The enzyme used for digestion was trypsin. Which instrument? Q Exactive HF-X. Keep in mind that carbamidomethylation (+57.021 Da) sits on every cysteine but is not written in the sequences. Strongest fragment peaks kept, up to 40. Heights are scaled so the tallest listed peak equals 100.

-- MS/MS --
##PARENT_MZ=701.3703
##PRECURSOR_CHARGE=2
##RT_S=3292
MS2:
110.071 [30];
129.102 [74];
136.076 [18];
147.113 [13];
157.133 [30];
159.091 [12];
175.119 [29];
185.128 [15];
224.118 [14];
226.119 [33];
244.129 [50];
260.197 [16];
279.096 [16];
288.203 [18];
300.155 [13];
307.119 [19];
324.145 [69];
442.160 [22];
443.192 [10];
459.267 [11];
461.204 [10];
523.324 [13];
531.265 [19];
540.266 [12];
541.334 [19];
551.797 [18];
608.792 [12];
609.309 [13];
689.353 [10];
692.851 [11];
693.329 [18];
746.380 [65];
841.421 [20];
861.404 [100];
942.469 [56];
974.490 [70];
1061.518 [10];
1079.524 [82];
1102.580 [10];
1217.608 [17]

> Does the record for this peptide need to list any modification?
None.

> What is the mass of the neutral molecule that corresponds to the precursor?
Result 1400.726 Da; calc: (m/z − 1.00728) × 2.

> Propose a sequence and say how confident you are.
AIDKLDGTEINGR
Assignment confidence: 0.99

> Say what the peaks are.
157.133 -> a2, 175.119 -> y1, 185.128 -> b2, 244.129 -> int. DK, 300.155 -> b3, 459.267 -> y4, 523.324 -> b5-H2O, 541.334 -> b5, 551.797 -> y10²⁺, 609.309 -> y11²⁺, 689.353 -> y6, 692.851 -> precursor-NH3²⁺, 746.380 -> y7, 861.404 -> y8, 974.490 -> y9, 1102.580 -> y10, 1217.608 -> y11